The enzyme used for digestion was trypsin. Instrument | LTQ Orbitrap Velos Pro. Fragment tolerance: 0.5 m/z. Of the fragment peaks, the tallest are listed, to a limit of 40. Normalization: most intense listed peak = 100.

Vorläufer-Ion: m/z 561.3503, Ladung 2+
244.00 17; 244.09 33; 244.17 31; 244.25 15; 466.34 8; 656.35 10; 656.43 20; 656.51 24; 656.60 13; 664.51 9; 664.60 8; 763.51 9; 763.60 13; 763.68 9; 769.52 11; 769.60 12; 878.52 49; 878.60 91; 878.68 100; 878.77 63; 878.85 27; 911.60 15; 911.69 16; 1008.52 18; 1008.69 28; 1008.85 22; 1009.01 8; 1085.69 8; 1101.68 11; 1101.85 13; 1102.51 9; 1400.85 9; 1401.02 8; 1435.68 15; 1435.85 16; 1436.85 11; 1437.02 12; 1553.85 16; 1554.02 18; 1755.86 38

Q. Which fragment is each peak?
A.
244.09,y2
466.34,b5
656.51,y6
664.51,b7
763.60,b8
769.60,y7
878.68,b9
911.69,y9
1008.69,y10

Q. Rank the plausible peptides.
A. LPAAIVVVDPK - 99%

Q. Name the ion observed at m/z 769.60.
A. m/z: 769.60 | Ion: y7 | Description: the last 7 residues (IVVVDPK), charge 1+

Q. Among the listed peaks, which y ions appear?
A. y2, y6, y7, y9 and y10.

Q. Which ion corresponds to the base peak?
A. The ion observed at m/z 878.68 is b9. It represents the first 9 residues (LPAAIVVVD), charge 1+.